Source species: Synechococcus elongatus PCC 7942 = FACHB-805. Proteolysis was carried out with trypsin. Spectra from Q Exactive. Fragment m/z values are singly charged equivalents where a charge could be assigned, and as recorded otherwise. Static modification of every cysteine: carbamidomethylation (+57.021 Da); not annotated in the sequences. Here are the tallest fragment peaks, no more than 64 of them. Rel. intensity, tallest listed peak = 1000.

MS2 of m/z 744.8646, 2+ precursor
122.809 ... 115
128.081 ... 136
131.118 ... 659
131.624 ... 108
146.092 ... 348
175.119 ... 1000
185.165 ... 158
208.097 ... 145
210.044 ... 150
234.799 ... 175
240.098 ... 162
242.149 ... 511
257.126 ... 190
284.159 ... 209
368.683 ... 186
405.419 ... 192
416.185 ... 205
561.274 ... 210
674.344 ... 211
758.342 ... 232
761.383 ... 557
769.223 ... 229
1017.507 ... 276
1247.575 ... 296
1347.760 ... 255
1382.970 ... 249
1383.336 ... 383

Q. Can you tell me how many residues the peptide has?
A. Its length is 12 residues.

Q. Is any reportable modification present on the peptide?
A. Negative.

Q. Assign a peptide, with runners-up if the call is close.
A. LQTEQQSLEQER
Certainty: 0.99

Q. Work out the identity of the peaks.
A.
y1	175.119
y6	761.383
b2	242.149
y10	1247.575
y8	1017.507
y5	674.344
y4	561.274
internal QQ	257.126